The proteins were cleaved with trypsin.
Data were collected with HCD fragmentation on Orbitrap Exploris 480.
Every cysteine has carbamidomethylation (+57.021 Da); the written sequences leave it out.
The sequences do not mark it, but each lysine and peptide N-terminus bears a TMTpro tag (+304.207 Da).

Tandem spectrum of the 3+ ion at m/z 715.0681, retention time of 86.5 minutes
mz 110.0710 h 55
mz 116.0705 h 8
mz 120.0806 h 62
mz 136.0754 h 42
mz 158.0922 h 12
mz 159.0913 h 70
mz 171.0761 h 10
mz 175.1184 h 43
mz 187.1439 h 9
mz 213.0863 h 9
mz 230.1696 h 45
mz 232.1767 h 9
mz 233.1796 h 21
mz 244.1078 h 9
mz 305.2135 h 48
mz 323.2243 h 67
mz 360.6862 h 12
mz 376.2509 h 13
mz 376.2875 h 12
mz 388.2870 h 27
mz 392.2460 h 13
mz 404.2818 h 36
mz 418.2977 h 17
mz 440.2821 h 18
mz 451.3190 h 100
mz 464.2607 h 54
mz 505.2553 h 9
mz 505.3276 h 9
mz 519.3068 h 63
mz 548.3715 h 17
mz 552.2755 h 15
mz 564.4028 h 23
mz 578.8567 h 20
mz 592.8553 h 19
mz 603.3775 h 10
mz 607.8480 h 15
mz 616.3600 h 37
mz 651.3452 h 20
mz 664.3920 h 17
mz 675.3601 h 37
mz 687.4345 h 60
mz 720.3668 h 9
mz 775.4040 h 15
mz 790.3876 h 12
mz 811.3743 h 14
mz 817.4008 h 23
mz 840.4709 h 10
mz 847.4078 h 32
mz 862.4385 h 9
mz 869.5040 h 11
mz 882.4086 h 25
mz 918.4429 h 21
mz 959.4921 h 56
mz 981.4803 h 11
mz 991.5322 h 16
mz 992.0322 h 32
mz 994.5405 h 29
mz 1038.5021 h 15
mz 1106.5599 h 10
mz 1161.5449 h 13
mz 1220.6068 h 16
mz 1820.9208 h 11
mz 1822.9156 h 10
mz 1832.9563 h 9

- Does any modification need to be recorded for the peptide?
  No, nothing to report.

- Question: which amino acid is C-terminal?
  Arginine [R].

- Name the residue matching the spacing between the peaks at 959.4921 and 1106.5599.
  The step is 147.0678; phenylalanine (F) has residue mass 147.0684 and matches it.

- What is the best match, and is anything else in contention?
  WKNFPSPVDAAFR
Assignment confidence: confident, 99%

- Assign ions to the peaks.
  {"imm. F": 120.08, "y1-NH3": 158.09, "imm. W": 159.09, "y1": 175.12, "cleaved tag": 305.21, "y4": 464.26, "b4²⁺": 592.86, "y7": 775.40, "b9²⁺": 840.47, "y8": 862.44, "y9": 959.49, "y10": 1106.56, "y11": 1220.61}

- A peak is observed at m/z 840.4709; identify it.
  m/z: 840.4709 | Ion: b9²⁺ | Description: the first 9 residues (WKNFPSPVD), charge 2+

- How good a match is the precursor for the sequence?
  We calculate m/z 715.0697, so the error is -2.2 ppm.

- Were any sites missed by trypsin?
  Yes, 1; the enzyme did not cut after K2.